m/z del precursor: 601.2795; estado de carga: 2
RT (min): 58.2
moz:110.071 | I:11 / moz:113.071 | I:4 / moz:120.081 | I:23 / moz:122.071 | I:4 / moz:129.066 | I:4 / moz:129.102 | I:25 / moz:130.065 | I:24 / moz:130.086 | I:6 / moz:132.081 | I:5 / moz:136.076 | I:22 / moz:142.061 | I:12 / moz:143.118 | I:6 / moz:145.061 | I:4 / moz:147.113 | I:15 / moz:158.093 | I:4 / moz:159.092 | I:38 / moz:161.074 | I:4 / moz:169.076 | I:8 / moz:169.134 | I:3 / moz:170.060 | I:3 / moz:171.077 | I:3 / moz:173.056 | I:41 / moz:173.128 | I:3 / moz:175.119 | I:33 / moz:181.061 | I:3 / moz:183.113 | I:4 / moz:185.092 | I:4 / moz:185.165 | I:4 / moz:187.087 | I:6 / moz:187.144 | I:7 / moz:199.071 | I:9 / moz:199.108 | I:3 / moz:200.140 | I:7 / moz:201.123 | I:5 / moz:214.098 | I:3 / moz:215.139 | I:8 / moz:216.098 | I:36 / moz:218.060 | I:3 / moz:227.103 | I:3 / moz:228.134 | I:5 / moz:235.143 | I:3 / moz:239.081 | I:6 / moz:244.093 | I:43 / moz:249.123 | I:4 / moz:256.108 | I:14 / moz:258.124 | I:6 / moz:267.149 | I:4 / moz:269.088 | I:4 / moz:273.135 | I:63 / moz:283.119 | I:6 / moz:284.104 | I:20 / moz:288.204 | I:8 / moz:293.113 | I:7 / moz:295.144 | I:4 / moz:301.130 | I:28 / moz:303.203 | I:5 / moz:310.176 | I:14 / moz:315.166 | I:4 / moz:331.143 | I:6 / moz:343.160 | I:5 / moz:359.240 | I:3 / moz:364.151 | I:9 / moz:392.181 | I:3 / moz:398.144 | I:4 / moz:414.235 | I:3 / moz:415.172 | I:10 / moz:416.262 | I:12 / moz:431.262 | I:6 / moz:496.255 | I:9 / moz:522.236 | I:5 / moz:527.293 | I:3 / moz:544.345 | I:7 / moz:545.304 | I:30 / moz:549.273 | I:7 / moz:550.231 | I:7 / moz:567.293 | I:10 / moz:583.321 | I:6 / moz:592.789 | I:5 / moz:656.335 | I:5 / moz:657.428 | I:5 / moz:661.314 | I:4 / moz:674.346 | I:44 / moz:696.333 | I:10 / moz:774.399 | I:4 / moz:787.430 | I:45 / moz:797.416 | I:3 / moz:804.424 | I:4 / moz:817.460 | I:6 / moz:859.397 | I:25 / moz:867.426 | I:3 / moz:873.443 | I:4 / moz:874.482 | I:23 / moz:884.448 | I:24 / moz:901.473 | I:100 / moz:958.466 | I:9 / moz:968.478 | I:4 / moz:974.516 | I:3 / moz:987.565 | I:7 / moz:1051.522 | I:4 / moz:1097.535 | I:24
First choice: DGAVYEAWYK - secure
PTMs: none; Precursor mass error: -0.6 ppm; Measured neutral mass: 1200.544 Da; Order not fixed by the main ion series: D1-G2
Peaks accounted for:
- y_1, 147.113
- y_2, 310.176
- y_3, 496.255
- y_4, 567.293
- y_5, 696.333
- y_6, 859.397
- y_7, 958.466
- b_2, 173.056
- b_3, 244.093
- b_4, 343.160
- y_1-18, 129.102
- y_1-17, 130.086
- a_2, 145.061
- a_3, 216.098
- a_4, 315.166
- int. GAV, 228.134
- int. YEA, 364.151
- int. VYE, 392.181
- int. YEAW, 550.231
- imm(Y), 136.076
- imm(W), 159.092
Another precursor seems to contribute: TNIGC[Carbamidomethyl]IIQGVK/2 at m/z 601.83, with y_3 303.203, y_4 431.262, y_5 544.345, y_6 657.428, y_7 817.460, y_8 874.482, y_9 987.565

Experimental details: Digestion of the proteins employed trypsin. Recorded with HCD fragmentation (instrument: Orbitrap Exploris 480).